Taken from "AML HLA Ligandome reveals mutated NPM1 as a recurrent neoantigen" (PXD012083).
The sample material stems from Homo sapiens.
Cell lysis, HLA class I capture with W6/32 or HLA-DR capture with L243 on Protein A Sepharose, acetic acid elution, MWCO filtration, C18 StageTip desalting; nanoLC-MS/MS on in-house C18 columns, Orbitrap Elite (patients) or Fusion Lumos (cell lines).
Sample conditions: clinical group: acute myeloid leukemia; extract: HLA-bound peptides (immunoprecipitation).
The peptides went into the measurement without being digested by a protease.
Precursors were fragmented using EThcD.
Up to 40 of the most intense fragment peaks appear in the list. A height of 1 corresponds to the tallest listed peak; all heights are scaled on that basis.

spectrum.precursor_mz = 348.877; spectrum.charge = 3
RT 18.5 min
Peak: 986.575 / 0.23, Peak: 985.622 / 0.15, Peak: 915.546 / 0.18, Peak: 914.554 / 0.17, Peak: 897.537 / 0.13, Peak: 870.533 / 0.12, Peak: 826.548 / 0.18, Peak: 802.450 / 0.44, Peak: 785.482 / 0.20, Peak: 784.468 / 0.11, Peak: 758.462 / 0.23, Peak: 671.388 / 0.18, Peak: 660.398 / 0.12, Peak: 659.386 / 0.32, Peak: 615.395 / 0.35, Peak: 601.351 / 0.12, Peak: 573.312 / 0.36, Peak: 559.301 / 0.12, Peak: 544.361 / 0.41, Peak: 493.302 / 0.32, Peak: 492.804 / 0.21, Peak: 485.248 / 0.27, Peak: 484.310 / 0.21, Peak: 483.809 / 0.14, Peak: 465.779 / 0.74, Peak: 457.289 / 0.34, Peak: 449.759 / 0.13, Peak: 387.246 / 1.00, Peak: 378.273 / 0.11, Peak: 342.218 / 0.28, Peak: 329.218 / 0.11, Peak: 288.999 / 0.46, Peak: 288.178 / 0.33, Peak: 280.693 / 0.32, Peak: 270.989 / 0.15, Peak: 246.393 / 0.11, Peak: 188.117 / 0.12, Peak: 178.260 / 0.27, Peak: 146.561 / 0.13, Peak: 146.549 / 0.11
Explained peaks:
280.69 → y5++
544.36 → z5
659.39 → z6 +D
758.46 → z7 +V
914.55 → z8 +R
485.25 → b4
288.18 → c2 +NR
387.25 → c3 +V
573.31 → c5 +DA
802.45 → c7 +KT
465.78 → c8++ +K
660.40 → z6+H
Likeliest peptide: NRVDAKTKL (0.99)
PTMs: none
Calculated monoisotopic mass: 1043.6087 Da
Explained intensity: 47%
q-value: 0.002
Taxon: Homo sapiens
Neutral mass: 1043.609 Da